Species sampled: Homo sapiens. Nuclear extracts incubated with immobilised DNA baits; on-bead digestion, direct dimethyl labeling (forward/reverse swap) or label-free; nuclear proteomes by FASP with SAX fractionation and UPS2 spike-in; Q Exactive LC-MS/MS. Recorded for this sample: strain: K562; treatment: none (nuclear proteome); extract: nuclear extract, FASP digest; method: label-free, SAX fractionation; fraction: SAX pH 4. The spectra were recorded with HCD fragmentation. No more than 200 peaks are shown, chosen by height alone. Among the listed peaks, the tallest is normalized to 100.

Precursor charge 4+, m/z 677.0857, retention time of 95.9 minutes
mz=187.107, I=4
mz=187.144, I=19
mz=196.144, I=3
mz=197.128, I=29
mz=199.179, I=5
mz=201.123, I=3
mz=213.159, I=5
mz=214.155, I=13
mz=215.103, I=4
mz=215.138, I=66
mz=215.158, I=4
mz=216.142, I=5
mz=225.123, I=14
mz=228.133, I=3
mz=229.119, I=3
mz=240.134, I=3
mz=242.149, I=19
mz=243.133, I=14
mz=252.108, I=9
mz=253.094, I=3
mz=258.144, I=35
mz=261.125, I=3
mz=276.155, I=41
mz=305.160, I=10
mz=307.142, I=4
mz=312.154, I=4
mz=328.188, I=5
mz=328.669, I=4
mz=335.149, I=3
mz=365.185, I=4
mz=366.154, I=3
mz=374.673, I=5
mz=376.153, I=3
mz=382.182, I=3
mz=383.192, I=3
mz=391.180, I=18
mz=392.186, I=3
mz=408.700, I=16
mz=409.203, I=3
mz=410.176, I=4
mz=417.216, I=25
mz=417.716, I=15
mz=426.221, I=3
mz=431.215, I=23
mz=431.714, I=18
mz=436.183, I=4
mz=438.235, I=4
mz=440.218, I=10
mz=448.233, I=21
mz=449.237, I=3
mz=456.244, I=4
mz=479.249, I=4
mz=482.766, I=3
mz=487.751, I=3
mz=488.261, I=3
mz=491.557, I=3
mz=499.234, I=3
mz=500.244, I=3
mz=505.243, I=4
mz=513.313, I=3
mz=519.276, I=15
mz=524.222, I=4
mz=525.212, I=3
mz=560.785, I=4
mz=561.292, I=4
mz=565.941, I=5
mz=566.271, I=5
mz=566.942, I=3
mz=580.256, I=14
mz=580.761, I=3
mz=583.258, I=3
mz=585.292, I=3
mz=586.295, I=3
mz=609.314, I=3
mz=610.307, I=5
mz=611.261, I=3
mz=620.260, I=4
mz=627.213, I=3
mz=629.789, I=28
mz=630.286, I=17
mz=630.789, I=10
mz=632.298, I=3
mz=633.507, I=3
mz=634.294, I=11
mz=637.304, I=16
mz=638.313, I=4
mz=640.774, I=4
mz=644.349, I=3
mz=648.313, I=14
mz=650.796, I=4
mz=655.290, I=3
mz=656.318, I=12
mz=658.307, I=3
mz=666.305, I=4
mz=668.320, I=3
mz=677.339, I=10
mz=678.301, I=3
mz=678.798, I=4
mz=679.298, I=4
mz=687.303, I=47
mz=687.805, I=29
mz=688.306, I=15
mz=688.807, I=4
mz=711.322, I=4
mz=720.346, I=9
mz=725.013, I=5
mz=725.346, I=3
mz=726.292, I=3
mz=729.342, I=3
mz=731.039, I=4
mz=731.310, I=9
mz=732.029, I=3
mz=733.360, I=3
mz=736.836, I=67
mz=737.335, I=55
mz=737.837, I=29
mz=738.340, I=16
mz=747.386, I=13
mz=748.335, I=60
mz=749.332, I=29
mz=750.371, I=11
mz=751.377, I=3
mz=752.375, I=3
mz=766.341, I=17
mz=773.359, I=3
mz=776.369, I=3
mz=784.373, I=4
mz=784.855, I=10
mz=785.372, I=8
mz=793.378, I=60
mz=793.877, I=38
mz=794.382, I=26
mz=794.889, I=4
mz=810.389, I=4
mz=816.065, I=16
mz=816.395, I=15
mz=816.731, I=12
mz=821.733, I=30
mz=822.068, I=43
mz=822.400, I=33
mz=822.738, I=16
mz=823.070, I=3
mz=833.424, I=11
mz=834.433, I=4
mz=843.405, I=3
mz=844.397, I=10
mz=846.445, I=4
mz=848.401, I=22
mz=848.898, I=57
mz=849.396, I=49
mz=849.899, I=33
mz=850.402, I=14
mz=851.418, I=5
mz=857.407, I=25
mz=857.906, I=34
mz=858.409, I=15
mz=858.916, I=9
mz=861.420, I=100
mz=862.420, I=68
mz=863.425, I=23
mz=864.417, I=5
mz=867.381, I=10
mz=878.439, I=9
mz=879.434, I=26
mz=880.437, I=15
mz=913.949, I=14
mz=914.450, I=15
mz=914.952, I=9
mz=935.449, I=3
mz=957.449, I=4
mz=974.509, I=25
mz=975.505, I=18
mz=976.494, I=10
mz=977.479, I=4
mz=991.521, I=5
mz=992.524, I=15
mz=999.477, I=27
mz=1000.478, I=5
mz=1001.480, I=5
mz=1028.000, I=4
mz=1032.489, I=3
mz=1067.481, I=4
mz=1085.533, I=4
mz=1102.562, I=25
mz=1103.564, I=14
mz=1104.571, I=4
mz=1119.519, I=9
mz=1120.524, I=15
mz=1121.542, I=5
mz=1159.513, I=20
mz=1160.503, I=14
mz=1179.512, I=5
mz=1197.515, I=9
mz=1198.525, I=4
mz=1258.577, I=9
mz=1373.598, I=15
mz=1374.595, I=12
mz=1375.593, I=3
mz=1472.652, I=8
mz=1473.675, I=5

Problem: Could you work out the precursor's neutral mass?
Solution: It is 2704.314 Da, since (m/z − 1.00728) × 4 gives that value.

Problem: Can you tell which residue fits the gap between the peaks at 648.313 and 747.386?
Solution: They sit 99.073 apart, and that matches valine (V) (residue mass 99.068).

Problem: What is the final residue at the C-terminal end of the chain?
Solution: The residue is lysine (K).

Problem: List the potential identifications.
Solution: ELSANHNILQIVDVC[+57.0215]HDVEKDEK
Certainty: very strong, 99%

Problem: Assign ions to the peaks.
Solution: 276.16 -> y2, 391.18 -> y3, 519.28 -> y4, 648.31 -> y5, 747.39 -> y6, 999.48 -> y8, 500.24 -> y8 2+, 1159.51 -> y9, 580.26 -> y9 2+, 1258.58 -> y10, 629.79 -> y10 2+, 1373.60 -> y11, 687.30 -> y11 2+, 1472.65 -> y12, 736.84 -> y12 2+, 491.56 -> y12 3+, 793.38 -> y13 2+, 857.41 -> y14 2+, 913.95 -> y15 2+, 821.73 -> y21 3+, 243.13 -> b2, 766.34 -> b7, 879.43 -> b8, 440.22 -> b8 2+, 560.79 -> b10 2+, 258.14 -> y2-H2O, 844.40 -> y7-H2O, 784.37 -> y13-H2O 2+, 848.40 -> y14-H2O 2+, 848.90 -> y14-NH3 2+, 225.12 -> b2-H2O, 312.15 -> b3-H2O, 383.19 -> b4-H2O, 634.29 -> b6-H2O, 748.34 -> b7-H2O, 374.67 -> b7-H2O 2+, 861.42 -> b8-H2O, 431.22 -> b8-H2O 2+, 974.51 -> b9-H2O, 487.75 -> b9-H2O 2+, 1102.56 -> b10-H2O, 215.14 -> a2, 187.11 -> internal-VD-CO, 201.12 -> internal-LS, 213.16 -> internal-IV, 214.16 -> internal-LQ-CO, 215.10 -> internal-VD, 228.13 -> internal-NI, 229.12 -> internal-VE, 242.15 -> internal-LQ, 252.11 -> internal-NH, 253.09 -> internal-HD, 328.19 -> internal-IVD, 366.15 -> internal-NHN, 410.18 -> internal-SANH, 456.24 -> internal-QIVD, 215.16 -> internal-LQ-CO isotope, 216.14 -> a2 isotope, 392.19 -> y3 isotope, 431.71 -> b8-H2O 2+ isotope, 580.76 -> y9 2+ isotope, 630.29 -> y10 2+ isotope, 630.79 -> y10 2+ 2nd isotope, 687.81 -> y11 2+ isotope, 688.31 -> y11 2+ 2nd isotope, 688.81 -> y11 2+ 3rd isotope, 737.34 -> y12 2+ isotope, 737.84 -> y12 2+ 2nd isotope, 738.34 -> y12 2+ 3rd isotope, 749.33 -> b7-H2O isotope, 793.88 -> y13 2+ isotope, 794.38 -> y13 2+ 2nd isotope, 794.89 -> y13 2+ 3rd isotope, 822.07 -> y21 3+ isotope, 822.40 -> y21 3+ 2nd isotope, 822.74 -> y21 3+ 3rd isotope, 849.40 -> y14-NH3 2+ isotope, 849.90 -> y14-NH3 2+ 2nd isotope, 850.40 -> y14-NH3 2+ 3rd isotope, 857.91 -> y14 2+ isotope, 858.41 -> y14 2+ 2nd isotope, 858.92 -> y14 2+ 3rd isotope, 862.42 -> b8-H2O isotope, 863.43 -> b8-H2O 2nd isotope, 880.44 -> b8 isotope, 914.45 -> y15 2+ isotope, 914.95 -> y15 2+ 2nd isotope, 975.51 -> b9-H2O isotope, 1000.48 -> y8 isotope, 1001.48 -> y8 2nd isotope, 1103.56 -> b10-H2O isotope, 1104.57 -> b10-H2O 2nd isotope, 1374.60 -> y11 isotope, 1375.59 -> y11 2nd isotope

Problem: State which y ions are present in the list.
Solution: y2, y3, y4, y5, y6, y8, y9, y10, y11, y12, y13, y14, y15 and y21.

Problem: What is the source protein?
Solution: Probable ATP-dependent RNA helicase DDX5 (DDX5, P17844), residues 306 to 328.

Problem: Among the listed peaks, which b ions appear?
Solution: b2, b7, b8 and b10.

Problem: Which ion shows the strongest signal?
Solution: The ion b8-H2O gives the peak at m/z 861.420; it corresponds to the first 8 residues (ELSANHNI), charge 1+ after loss of water.